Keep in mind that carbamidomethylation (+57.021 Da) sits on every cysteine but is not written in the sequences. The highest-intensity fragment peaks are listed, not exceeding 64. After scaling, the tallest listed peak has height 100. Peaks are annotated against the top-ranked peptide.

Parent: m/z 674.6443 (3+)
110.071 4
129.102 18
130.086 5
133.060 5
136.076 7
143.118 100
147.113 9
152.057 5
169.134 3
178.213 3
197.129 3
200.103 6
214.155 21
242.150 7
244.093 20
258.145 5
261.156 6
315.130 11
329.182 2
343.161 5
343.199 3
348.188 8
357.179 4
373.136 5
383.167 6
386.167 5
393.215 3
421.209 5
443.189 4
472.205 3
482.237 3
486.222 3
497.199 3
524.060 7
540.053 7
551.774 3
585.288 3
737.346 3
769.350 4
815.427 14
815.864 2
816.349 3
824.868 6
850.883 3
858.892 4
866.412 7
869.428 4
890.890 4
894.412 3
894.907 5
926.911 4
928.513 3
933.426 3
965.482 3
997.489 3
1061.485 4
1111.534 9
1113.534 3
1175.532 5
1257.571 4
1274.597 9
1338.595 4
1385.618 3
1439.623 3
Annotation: nothing assigned
Peptide call: no peptide assigned

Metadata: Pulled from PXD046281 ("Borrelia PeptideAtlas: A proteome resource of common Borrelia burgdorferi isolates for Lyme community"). The sample analysed here came from Borreliella burgdorferi. The sample: run type: fraction series; strain: B31-5A4; extract: total proteome, high pH reversed-phase fractionation; fraction: fraction 2.